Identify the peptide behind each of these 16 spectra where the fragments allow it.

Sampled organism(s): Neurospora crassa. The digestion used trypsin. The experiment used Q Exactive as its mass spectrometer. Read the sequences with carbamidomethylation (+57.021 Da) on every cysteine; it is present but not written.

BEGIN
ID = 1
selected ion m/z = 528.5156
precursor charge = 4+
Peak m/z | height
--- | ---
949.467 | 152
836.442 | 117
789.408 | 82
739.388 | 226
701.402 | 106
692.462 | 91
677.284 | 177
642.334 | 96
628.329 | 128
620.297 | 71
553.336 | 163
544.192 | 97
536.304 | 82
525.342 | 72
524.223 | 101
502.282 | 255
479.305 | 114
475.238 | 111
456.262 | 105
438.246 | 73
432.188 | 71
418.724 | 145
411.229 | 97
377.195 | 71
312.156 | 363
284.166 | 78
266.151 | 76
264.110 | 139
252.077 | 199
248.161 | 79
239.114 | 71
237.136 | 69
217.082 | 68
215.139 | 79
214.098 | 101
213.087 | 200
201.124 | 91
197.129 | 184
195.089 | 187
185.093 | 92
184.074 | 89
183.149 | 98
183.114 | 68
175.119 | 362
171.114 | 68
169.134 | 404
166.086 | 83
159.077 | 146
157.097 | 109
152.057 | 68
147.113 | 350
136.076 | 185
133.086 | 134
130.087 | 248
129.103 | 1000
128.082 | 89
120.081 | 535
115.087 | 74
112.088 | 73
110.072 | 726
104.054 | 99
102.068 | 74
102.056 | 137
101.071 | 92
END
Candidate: KLPDVVPVSEPSHGS(+79.97)PMVR [90%]
Monoisotopic mass: 2110.0282 Da | Mass error: +2.4 ppm | Matched intensity: 28% | Measured neutral mass: 2110.033 Da | Order taken from the database: K1-V5, V6-E10, P11-S12, H13-S15, P16-V18
Annotation: 102.056 is immonium E; 104.054 is immonium M; 110.072 is immonium H; 112.088 is immonium R-NH3; 175.119 is y1; 312.156 is int. PDV; 432.188 is y7++; 475.238 is y9-H3PO4++; 502.282 is y4; 524.223 is y9++; 525.342 is a5; 536.304 is b5-NH3; 553.336 is b5; 628.329 is y6-H3PO4; 949.467 is y9-H3PO4

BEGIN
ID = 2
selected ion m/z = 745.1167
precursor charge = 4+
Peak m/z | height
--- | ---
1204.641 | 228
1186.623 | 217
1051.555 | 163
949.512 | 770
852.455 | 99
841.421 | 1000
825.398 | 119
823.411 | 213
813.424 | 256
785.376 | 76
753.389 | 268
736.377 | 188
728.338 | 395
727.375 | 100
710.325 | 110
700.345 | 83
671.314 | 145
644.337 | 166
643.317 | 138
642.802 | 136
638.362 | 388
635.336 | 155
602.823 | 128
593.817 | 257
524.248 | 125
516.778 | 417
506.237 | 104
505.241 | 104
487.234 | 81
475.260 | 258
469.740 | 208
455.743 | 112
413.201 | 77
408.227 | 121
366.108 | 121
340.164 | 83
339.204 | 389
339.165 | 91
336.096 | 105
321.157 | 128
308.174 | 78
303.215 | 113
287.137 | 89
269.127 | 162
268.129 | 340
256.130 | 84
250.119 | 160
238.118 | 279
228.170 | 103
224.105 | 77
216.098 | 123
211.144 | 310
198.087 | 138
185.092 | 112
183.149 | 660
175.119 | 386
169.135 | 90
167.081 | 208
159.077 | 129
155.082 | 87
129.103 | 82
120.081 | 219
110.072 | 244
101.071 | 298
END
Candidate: LGHSEFGLPIQSAAPSTPGT(+79.97)PVDSTFKR [95%]
Monoisotopic mass: 2976.4383 Da | Mass error: -0.2 ppm | Matched intensity: 79% | Measured neutral mass: 2976.438 Da | Order taken from the database: L1-H3, S4-E5, Q11-A14, P15-T17, P18-T20, S24-F26
Annotation: 101.071 is immonium Q; 110.072 is immonium H; 120.081 is immonium F; 155.082 is int. PG; 159.077 is int. SA; 167.081 is int. PS-H2O; 175.119 is y1; 183.149 is int. LP-CO; 185.092 is int. PS; 198.087 is int. QS-H2O; 211.144 is int. LP; 216.098 is int. QS; 238.118 is int. APS-H2O; 256.130 is int. APS; 269.127 is int. QSA-H2O; 287.137 is int. QSA; 303.215 is y2; 308.174 is b3; 336.096 is int. PGT(+79.97); 339.204 is int. PIQ; 469.740 is b9++; 475.260 is y8++; 506.237 is b5-H2O; 516.778 is y9-H3PO4++; 524.248 is b5; 593.817 is y11-H3PO4++; 638.362 is y5; 642.802 is y11++; 643.317 is a6; 644.337 is y12-H3PO4++; 671.314 is b6; 700.345 is a7; 710.325 is b7-H2O; 728.338 is b7; 753.389 is y6; 785.376 is y14++; 813.424 is a8; 823.411 is b8-H2O; 841.421 is b8; 852.455 is y7; 949.512 is y8; 1051.555 is b10; 1186.623 is y11-H3PO4

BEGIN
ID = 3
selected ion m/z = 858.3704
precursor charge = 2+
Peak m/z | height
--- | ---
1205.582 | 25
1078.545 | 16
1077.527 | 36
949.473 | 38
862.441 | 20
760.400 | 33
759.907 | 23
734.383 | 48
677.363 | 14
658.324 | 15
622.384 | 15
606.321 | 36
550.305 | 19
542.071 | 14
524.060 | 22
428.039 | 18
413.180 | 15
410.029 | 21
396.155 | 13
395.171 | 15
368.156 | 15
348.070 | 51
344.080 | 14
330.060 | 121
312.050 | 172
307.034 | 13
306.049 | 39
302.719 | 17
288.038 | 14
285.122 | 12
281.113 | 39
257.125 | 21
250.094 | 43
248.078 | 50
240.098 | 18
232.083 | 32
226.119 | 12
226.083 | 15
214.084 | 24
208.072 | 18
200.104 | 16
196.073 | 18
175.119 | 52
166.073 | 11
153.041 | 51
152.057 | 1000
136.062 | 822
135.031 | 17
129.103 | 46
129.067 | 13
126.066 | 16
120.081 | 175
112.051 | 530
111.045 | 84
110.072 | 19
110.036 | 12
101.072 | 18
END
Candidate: S(+79.97)SGAQQQSQGAGSSSLR [80%] or SS(+79.97)GAQQQSQGAGSSSLR [5%]
Localization is not certain.
Measured neutral mass: 1714.726 Da
Annotation (best match): 101.072 is immonium Q; 175.119 is y1; 214.084 is b3-H3PO4; 285.122 is b4-H3PO4; 413.180 is b5-H3PO4; 606.321 is y6; 658.324 is y13-H2O++; 677.363 is y7; 734.383 is y8; 862.441 is y9; 949.473 is y10; 1077.527 is y11; 1205.582 is y12

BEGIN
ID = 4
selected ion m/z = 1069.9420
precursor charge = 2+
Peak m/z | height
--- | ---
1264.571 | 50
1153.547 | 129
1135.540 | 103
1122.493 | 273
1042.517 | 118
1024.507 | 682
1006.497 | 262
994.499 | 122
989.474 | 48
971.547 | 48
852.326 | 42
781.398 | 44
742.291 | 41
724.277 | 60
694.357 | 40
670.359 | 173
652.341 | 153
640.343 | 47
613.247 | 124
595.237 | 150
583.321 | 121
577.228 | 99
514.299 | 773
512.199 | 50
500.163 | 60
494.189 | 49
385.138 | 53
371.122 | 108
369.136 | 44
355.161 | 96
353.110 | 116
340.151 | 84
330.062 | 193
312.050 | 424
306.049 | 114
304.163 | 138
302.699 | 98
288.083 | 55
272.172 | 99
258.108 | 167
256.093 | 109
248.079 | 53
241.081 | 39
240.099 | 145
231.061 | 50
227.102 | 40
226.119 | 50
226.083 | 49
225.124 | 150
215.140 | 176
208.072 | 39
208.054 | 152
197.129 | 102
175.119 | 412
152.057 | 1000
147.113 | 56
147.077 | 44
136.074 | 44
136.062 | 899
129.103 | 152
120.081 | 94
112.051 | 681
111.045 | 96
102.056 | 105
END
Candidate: ELDDGTEQEPEQSS(+79.97)PLER [85%]
Monoisotopic mass: 2137.8689 Da | Mass error: +0.3 ppm | Matched intensity: 35% | Measured neutral mass: 2137.869 Da | Order taken from the database: E1-E9, P10-S14, P15-L16
Annotation: 102.056 is a1; 175.119 is y1; 215.140 is a2; 225.124 is b2-H2O; 288.083 is int. DDG; 304.163 is y2; 340.151 is b3-H2O; 355.161 is int. QEP; 512.199 is b5-H2O; 514.299 is y4; 583.321 is y5-H3PO4; 613.247 is b6-H2O; 670.359 is y6-H3PO4; 742.291 is b7-H2O; 1024.507 is y9-H3PO4; 1122.493 is y9; 1153.547 is y10-H3PO4

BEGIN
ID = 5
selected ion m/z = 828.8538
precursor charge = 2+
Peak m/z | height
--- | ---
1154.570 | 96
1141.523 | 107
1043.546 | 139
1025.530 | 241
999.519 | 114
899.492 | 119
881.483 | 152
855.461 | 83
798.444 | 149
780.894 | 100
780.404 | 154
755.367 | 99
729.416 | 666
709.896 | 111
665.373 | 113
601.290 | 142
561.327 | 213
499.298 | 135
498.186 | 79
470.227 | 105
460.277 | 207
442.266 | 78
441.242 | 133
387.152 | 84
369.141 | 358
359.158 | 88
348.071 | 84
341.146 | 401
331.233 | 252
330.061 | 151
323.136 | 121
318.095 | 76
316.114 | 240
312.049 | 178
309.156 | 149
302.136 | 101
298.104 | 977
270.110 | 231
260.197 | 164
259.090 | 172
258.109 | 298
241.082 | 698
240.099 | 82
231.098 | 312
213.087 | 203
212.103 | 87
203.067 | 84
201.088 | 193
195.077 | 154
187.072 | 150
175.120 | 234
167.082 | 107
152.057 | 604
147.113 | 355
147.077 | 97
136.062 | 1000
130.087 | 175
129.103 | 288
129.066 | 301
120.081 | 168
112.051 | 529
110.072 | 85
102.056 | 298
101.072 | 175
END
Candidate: EEGAEGSTS(+79.97)PATEALK [90%]
Monoisotopic mass: 1655.6927 Da | Mass error: +0.2 ppm | Matched intensity: 54% | Measured neutral mass: 1655.693 Da | Order taken from the database: G6-S9, P10-A11
Annotation: 101.072 is int. GA-CO; 102.056 is a1; 129.066 is int. GA; 129.103 is y1-H2O; 130.087 is y1-NH3; 147.113 is y1; 187.072 is int. EG; 201.088 is int. AE; 231.098 is a2; 240.099 is int. EGA-H2O; 241.082 is b2-H2O; 258.109 is int. EGA; 259.090 is b2; 260.197 is y2; 298.104 is b3-H2O; 302.136 is int. ATE; 316.114 is b3; 331.233 is y3; 359.158 is a4; 369.141 is b4-H2O; 387.152 is b4; 442.266 is y4-H2O; 460.277 is y4; 470.227 is int. PATEA; 498.186 is b5-H2O; 561.327 is y5; 729.416 is y7; 798.444 is y8-H3PO4; 899.492 is y9-H3PO4; 1043.546 is y11-H3PO4; 1141.523 is y11

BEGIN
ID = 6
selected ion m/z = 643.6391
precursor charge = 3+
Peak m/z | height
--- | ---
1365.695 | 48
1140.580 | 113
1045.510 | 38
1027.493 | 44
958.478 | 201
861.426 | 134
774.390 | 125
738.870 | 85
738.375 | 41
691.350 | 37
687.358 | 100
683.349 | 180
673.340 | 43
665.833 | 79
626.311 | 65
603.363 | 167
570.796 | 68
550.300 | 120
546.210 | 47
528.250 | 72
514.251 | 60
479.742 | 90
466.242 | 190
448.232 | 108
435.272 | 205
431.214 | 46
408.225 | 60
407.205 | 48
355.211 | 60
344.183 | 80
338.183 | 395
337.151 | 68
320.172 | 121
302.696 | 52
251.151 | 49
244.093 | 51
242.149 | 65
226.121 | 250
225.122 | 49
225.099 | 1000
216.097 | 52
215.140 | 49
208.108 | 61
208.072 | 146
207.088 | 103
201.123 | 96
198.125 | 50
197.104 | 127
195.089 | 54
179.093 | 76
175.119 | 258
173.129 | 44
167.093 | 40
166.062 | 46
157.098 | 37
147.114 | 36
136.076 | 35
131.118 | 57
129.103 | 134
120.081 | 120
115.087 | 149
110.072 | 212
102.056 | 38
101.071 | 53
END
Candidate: SHLQPQLS(+79.97)PSSHDFLR [99%]
Monoisotopic mass: 1927.8942 Da | Mass error: +0.7 ppm | Matched intensity: 69% | Measured neutral mass: 1927.895 Da | Order taken from the database: S1-H2, P5-Q6, L7-S8, F14-L15
Annotation: 101.071 is immonium Q; 110.072 is immonium H; 120.081 is immonium F; 175.119 is y1; 197.104 is a2; 198.125 is int. QP-CO; 207.088 is b2-H2O; 225.099 is b2; 226.121 is int. QP; 242.149 is int. LQ; 251.151 is int. HL; 320.172 is b3-H2O; 338.183 is b3; 344.183 is y5++; 431.214 is y7++; 435.272 is y3; 448.232 is b4-H2O; 466.242 is b4; 479.742 is y8++; 514.251 is y9-H3PO4++; 550.300 is y4; 570.796 is y10-H3PO4++; 673.340 is b6-H2O; 683.349 is y12-H3PO4++; 687.358 is y5; 691.350 is b6; 774.390 is y6; 861.426 is y7; 958.478 is y8; 1027.493 is y9-H3PO4; 1140.580 is y10-H3PO4; 1365.695 is y12-H3PO4

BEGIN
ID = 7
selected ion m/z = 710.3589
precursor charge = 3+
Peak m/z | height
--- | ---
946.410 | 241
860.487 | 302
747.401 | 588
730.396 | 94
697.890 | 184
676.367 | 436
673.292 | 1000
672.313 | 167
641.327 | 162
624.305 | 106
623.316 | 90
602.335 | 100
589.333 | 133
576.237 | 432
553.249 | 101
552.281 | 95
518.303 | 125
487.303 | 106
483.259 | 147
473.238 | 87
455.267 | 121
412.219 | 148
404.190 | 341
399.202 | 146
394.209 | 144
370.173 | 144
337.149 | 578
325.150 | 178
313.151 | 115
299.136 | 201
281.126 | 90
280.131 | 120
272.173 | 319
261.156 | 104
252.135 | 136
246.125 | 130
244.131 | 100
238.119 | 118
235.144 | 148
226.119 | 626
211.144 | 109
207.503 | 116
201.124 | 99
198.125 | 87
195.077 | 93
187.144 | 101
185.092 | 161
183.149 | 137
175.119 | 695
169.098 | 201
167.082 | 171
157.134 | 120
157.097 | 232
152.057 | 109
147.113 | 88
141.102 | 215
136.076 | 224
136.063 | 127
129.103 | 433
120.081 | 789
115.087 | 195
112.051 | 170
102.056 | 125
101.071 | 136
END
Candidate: GVSPQPAPSAS(+79.97)PLLASATIER [80%] or GVSPQPAPS(+79.97)ASPLLASATIER [10%]
Localization is not certain.
Measured neutral mass: 2128.055 Da
Annotation (best match): 101.071 is immonium Q; 102.056 is immonium E; 129.103 is a2; 157.097 is b2; 175.119 is y1; 226.119 is b3-H2O; 244.131 is b3; 313.151 is int. SPQ; 394.209 is int. PQPA; 412.219 is int. VSPQ; 518.303 is y4; 589.333 is y5; 676.367 is y6; 697.890 is y14-H3PO4++; 747.401 is y7; 860.487 is y8

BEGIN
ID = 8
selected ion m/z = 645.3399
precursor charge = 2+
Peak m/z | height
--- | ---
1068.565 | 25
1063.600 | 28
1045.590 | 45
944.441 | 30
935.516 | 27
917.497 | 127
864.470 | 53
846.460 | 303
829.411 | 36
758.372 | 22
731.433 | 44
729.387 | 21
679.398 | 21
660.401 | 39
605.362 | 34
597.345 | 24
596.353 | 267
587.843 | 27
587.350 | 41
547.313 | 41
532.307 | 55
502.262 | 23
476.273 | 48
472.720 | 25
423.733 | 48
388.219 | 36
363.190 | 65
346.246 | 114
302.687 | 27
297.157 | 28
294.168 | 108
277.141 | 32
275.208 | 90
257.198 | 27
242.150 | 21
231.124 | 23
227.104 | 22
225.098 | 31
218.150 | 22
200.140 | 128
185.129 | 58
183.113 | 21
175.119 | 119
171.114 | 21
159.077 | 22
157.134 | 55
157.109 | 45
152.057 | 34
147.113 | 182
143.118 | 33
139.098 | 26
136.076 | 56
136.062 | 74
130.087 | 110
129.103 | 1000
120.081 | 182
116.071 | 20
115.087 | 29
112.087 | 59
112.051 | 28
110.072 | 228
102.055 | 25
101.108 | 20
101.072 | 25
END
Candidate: RHS(+79.97)LALADAKK [99%]
Monoisotopic mass: 1288.6653 Da | Mass error: -0.0 ppm | Matched intensity: 72% | Measured neutral mass: 1288.665 Da | Order taken from the database: R1-H2, S3-L6
Annotation: 101.108 is immonium K; 110.072 is immonium H; 112.087 is immonium R-NH3; 129.103 is y1-H2O; 130.087 is y1-NH3; 147.113 is y1; 157.134 is int. LA-CO; 185.129 is int. LA; 200.140 is int. AK; 257.198 is y2-H2O; 275.208 is y2; 277.141 is b2-NH3; 294.168 is b2; 346.246 is y3; 363.190 is b3-H3PO4; 423.733 is b8-H3PO4++; 472.720 is b8++; 476.273 is b4-H3PO4; 532.307 is y5; 547.313 is b5-H3PO4; 596.353 is prec-H3PO4++; 660.401 is b6-H3PO4; 731.433 is b7-H3PO4; 758.372 is b6; 829.411 is b7; 846.460 is b8-H3PO4; 917.497 is b9-H3PO4; 944.441 is b8; 1045.590 is b10-H3PO4

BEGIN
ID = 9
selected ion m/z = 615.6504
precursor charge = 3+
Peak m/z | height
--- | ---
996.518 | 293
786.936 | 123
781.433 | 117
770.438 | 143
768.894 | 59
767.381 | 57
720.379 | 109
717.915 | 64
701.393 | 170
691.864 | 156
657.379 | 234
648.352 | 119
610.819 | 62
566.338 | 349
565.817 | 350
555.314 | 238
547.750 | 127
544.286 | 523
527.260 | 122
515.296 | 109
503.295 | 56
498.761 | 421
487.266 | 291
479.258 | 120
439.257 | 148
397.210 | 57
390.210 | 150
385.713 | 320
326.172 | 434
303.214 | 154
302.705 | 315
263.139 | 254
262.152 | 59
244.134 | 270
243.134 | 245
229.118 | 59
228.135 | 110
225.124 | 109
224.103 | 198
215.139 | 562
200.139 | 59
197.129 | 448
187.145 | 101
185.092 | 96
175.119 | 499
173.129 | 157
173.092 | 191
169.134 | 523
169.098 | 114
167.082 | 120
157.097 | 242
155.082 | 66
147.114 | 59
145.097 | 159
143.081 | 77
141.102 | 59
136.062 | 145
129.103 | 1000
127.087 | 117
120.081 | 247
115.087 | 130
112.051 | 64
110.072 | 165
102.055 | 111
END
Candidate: GVSS(+79.97)PVRQPSLLGPGSAR [60%] or GVS(+79.97)SPVRQPSLLGPGSAR [35%]
Localization is not certain.
Measured neutral mass: 1843.929 Da
Annotation (best match): 129.103 is a2; 157.097 is b2; 175.119 is y1; 244.134 is b3; 390.210 is y4; 487.266 is y5; 527.260 is y6-NH3; 544.286 is y6; 657.379 is y7; 717.915 is y14++; 770.438 is y8; 786.936 is b17-H3PO4++

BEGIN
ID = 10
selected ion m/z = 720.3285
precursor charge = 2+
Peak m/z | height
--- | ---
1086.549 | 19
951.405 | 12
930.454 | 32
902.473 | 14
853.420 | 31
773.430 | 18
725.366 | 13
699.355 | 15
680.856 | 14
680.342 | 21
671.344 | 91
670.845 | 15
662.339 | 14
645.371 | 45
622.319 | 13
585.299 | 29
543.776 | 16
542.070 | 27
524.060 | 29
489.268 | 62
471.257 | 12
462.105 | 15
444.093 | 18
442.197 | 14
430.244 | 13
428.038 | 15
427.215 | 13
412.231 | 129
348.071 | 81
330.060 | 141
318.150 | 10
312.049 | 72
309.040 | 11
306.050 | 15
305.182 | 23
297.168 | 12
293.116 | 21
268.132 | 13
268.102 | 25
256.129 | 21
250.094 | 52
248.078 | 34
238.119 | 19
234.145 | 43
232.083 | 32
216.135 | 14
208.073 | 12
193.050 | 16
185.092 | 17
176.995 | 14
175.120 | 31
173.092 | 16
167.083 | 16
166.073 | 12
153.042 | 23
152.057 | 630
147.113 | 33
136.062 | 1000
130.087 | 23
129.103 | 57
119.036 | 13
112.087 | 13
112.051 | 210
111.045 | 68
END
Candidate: RTAT(+79.97)PSEQPSASK [80%] or RTATPS(+79.97)EQPSASK [10%]
Localization is not certain.
Measured neutral mass: 1438.642 Da
Annotation (best match): 112.087 is immonium R-NH3; 129.103 is y1-H2O; 130.087 is y1-NH3; 147.113 is y1; 216.135 is y2-H2O; 234.145 is y2; 305.182 is y3; 412.231 is b4-H3PO4; 427.215 is b8-H3PO4++; 471.257 is y5-H2O; 489.268 is y5; 671.344 is prec-H3PO4++; 853.420 is b8-H3PO4; 930.454 is y9

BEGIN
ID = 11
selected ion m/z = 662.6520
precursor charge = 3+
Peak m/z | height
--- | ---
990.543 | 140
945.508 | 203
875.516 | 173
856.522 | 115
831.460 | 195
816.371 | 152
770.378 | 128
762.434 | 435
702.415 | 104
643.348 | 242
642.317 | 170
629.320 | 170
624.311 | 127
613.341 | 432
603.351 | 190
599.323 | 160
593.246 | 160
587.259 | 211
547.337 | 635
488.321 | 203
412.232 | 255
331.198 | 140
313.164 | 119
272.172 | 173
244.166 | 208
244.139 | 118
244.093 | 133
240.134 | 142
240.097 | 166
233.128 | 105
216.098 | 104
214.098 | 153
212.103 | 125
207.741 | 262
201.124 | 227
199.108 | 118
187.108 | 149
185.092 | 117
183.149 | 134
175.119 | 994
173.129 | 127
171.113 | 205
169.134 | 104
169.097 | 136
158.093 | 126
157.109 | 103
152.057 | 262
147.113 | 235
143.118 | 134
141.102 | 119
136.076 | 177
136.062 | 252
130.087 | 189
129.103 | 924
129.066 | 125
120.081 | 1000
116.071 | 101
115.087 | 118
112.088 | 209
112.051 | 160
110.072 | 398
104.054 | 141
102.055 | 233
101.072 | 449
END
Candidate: RSS(+79.97)VTEQQDLSQPFKR [85%] or RS(+79.97)SVTEQQDLSQPFKR [10%]
Localization is not certain.
Monoisotopic mass: 1984.9368 Da | Mass error: -1.3 ppm | Matched intensity: 38% | Measured neutral mass: 1984.934 Da | Order taken from the database: R1-S2, S3-Q8, S11-Q12, P13-K15
Annotation (best match): 101.072 is immonium Q; 102.055 is immonium E; 112.088 is immonium R-NH3; 120.081 is immonium F; 157.109 is y1-H2O; 158.093 is y1-NH3; 175.119 is y1; 244.139 is b2; 313.164 is b3-H3PO4; 412.232 is b4-H3PO4; 547.337 is y4; 593.246 is b5-H2O; 642.317 is b6-H3PO4; 762.434 is y6; 770.378 is b7-H3PO4; 875.516 is y7; 990.543 is y8

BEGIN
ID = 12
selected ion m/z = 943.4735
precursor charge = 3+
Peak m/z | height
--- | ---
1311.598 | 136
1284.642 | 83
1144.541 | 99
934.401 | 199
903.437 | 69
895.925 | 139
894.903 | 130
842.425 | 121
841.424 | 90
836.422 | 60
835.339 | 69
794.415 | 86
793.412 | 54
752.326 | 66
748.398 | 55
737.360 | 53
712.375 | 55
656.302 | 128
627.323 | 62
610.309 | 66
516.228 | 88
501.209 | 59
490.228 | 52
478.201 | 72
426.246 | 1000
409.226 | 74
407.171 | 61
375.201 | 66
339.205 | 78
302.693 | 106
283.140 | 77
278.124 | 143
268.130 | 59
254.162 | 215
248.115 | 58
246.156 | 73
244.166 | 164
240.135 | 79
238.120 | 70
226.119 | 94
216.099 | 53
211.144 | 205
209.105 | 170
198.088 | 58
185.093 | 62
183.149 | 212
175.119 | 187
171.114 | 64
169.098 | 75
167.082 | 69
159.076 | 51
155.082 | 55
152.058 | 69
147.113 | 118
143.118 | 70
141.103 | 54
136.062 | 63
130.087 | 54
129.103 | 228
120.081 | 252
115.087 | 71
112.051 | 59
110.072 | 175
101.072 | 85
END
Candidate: RPS(+79.97)AVEDVPLIVSTPQGVSGAFDPPGR [90%]
Monoisotopic mass: 2827.3906 Da | Mass error: +2.9 ppm | Matched intensity: 39% | Measured neutral mass: 2827.399 Da | Order taken from the database: R1-P2, S3-D7, I11-T14, P15-V18, S19-D23, P24-G26
Annotation: 101.072 is immonium Q; 120.081 is immonium F; 175.119 is y1; 198.088 is int. SGA-H2O; 216.099 is int. SGA; 254.162 is b2; 283.140 is int. PQG; 409.226 is y4-NH3; 426.246 is y4; 516.228 is b9++; 737.360 is b7-H3PO4; 835.339 is b7; 836.422 is b8-H3PO4; 903.437 is y9; 934.401 is b8; 1144.541 is b10; 1284.642 is y13

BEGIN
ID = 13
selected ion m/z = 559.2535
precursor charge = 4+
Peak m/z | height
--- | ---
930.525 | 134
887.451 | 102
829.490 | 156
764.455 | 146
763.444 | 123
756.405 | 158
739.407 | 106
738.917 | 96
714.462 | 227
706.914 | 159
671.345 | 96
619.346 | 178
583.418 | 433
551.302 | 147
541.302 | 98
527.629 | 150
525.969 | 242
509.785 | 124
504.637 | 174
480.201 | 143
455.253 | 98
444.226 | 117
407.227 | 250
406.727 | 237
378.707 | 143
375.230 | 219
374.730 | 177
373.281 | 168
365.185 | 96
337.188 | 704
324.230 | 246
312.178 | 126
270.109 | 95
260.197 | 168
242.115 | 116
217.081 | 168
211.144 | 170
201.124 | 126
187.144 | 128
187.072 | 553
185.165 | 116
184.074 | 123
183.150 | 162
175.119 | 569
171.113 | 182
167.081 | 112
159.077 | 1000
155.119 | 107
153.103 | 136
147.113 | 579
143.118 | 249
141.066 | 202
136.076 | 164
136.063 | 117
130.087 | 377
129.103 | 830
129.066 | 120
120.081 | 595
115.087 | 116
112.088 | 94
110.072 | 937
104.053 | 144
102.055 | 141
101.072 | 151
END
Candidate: (-17.03)-QAS(+79.97)LDAGGNQQTIMHGHIHR [50%] or (-17.03)-QASLDAGGNQQT(+79.97)IMHGHIHR [40%]
Localization is not certain.
Measured neutral mass: 2232.985 Da
Annotation (best match): 101.072 is immonium Q; 104.053 is immonium M; 110.072 is immonium H; 112.088 is immonium R-NH3; 175.119 is y1; 312.178 is y2; 365.185 is b4-H3PO4; 378.707 is y6++; 444.226 is y7++; 551.302 is y9++; 619.346 is y5; 756.405 is y6; 887.451 is y7

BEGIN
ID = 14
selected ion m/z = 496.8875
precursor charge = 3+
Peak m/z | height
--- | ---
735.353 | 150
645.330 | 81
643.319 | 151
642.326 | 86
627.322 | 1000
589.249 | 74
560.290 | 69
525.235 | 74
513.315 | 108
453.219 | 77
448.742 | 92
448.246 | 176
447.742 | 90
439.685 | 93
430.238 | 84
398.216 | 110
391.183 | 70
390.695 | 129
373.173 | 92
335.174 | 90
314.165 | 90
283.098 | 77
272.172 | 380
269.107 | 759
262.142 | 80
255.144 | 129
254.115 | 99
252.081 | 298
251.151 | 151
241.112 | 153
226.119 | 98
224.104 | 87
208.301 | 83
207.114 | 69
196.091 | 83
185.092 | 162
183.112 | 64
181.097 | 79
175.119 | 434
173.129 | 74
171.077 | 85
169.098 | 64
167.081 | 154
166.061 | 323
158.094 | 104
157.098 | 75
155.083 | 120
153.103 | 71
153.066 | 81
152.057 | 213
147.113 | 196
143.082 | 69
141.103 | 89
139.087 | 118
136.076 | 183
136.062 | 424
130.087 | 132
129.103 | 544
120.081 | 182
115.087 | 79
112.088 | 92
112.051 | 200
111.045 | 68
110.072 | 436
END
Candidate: S(+79.97)PSTSTITDKEDK [50%] or SPS(+79.97)TSTITDKEDK [15%] or SPST(+79.97)STITDKEDK [15%] or SPSTS(+79.97)TITDKEDK [5%]
Localization is not certain.
Measured neutral mass: 1487.641 Da
Annotation (best match): 129.103 is y1-H2O; 130.087 is y1-NH3; 147.113 is y1; 167.081 is b2-H3PO4; 254.115 is b3-H3PO4; 262.142 is y2; 373.173 is y3-H2O; 391.183 is y3; 735.353 is y6

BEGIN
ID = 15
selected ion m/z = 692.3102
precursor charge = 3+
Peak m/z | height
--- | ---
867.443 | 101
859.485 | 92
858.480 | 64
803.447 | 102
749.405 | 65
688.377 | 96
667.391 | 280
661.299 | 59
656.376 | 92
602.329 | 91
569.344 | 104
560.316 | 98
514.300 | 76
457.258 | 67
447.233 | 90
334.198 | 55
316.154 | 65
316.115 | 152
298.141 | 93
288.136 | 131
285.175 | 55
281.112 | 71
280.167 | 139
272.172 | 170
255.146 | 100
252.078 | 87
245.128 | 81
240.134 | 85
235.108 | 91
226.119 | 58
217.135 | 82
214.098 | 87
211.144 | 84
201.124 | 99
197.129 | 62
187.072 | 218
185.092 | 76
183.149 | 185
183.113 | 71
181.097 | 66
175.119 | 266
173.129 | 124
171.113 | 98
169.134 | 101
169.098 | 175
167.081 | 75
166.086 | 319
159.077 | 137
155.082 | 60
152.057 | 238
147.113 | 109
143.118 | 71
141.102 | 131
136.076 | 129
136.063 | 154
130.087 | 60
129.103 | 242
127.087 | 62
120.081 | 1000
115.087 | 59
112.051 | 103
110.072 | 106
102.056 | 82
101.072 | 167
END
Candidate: TANST(+79.97)PVSS(+79.97)PGLFSPSIPR [30%] or TANSTPVS(+79.97)S(+79.97)PGLFSPSIPR [15%] or TANS(+79.97)TPVSS(+79.97)PGLFSPSIPR [10%] or TANST(+79.97)PVS(+79.97)SPGLFSPSIPR [10%]
Localization is not certain.
Measured neutral mass: 2073.909 Da
Annotation (best match): 120.081 is immonium F; 155.082 is b2-H2O; 175.119 is y1; 255.146 is y2-NH3; 272.172 is y2; 285.175 is y5++; 569.344 is y5; 656.376 is y6; 803.447 is y7

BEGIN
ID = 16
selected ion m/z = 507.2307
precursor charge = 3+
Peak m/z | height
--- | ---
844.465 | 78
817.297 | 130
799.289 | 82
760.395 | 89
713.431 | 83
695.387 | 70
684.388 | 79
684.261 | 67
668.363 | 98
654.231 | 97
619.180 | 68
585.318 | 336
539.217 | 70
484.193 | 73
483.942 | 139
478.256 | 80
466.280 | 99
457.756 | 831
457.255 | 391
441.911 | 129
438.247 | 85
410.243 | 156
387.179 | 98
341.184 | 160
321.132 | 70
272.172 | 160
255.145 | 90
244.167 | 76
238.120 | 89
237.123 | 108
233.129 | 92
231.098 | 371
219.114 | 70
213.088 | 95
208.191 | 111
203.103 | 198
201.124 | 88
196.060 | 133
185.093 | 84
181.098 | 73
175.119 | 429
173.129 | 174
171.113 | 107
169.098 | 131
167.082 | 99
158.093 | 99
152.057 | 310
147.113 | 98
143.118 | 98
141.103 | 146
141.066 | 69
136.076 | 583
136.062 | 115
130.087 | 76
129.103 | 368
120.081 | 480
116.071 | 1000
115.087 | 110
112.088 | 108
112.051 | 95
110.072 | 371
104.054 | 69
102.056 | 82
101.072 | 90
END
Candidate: TYT(+79.97)GGSIGAAEEKR [20%] or T(+79.97)YTGGSIGAAEEKR [20%] or TY(+79.97)TGGSIGAAEEKR [15%] or TYTGGS(+79.97)IGAAEEKR [5%]
Localization is not certain.
Measured neutral mass: 1518.670 Da
Annotation (best match): 102.056 is immonium E; 112.088 is immonium R-NH3; 136.076 is immonium Y; 158.093 is y1-NH3; 175.119 is y1; 237.123 is a2; 760.395 is y7; 799.289 is b8-H2O; 817.297 is b8